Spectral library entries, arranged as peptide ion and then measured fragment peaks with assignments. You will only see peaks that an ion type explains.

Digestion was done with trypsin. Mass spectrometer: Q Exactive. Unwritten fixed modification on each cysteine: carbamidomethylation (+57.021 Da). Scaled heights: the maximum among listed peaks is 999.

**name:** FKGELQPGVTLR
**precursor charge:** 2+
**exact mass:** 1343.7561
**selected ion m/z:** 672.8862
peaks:
'159.076' '110' internal GE-CO
'173.128' '114' internal VT-CO
'175.119' '545' y1
'187.071' '121' internal GE
'201.123' '229' internal VT
'215.139' '157' internal TL
'226.119' '72' internal QP
'242.149' '92' internal LQ
'243.134' '87' internal EL
'276.170' '133' b2
'300.156' '72' internal GEL
'315.166' '55' internal KGE
'389.252' '57' y3
'462.236' '31' b4
'575.319' '30' b5
'599.352' '163' y11^2+
'642.392' '638' y6
'703.384' '69' b6
'770.450' '206' y7
'883.536' '272' y8
'1012.582' '71' y9
'1069.600' '999' y10
Confidence: secure, 99%